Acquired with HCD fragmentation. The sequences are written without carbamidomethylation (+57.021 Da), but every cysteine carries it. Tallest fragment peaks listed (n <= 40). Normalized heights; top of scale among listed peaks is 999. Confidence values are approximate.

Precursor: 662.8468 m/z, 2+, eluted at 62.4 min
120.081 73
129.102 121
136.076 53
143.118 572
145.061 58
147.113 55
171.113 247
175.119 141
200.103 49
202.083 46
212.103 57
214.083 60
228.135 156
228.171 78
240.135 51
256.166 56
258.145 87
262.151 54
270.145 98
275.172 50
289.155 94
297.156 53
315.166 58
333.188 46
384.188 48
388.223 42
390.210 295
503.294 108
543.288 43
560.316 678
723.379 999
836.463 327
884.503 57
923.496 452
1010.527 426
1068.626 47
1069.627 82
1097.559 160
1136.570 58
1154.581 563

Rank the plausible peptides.
GLGSSSLYGLGASR - 99%

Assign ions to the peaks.
m/z 175.119: y_1
m/z 262.151: y_2
m/z 333.188: y_3
m/z 390.210: y_4
m/z 503.294: y_5
m/z 560.316: y_6
m/z 723.379: y_7
m/z 836.463: y_8
m/z 923.496: y_9
m/z 1010.527: y_10
m/z 1097.559: y_11
m/z 1154.581: y_12
m/z 171.113: b_2
m/z 228.135: b_3
m/z 315.166: b_4
m/z 543.288: y_6-NH3
m/z 1136.570: y_12-H2O
m/z 297.156: b_4-H2O
m/z 384.188: b_5-H2O
m/z 143.118: a_2
m/z 145.061: internal GS
m/z 240.135: internal LGS-H2O
m/z 258.145: internal LGS
m/z 136.076: imm. Y

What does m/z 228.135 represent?
m/z 228.135 is b_3: the first 3 residues (GLG), charge 1+.

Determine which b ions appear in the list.
b2, b3 and b4.

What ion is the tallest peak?
m/z 723.379, ion y_7, the last 7 residues (YGLGASR), charge 1+.

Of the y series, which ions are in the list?
y1, y2, y3, y4, y5, y6, y7, y8, y9, y10, y11 and y12.